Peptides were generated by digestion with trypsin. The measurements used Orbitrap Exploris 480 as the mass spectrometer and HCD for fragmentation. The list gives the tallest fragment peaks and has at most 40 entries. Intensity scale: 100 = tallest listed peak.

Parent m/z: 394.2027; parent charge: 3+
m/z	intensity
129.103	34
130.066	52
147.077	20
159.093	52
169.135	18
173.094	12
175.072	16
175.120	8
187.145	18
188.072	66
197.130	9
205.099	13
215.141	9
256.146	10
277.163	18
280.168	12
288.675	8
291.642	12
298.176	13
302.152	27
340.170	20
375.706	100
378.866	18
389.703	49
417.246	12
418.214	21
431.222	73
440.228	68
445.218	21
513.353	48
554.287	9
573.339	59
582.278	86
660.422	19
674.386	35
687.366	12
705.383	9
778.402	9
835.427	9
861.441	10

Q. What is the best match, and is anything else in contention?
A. SSGGRHPVTPW
Confidence: very strong, 99%
Competing matches: none found

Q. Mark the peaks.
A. 205.099: y1 +W | 302.152: y2 +P | 175.072: b2 +SS | 445.218: b5 +GGR | 582.278: b6 +H | 291.642: b6²⁺ | 340.170: b7²⁺ +P | 778.402: b8 +V | 389.703: b8²⁺ | 440.228: b9²⁺ +T | 861.441: b9-H2O | 431.222: b9-H2O²⁺ | 147.077: a2 | 554.287: a6 | 169.135: internal PV-CO | 197.130: internal PV | 280.168: internal PVT-H2O | 298.176: internal PVT | 159.093: imm. W

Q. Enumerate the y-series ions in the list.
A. y1 and y2.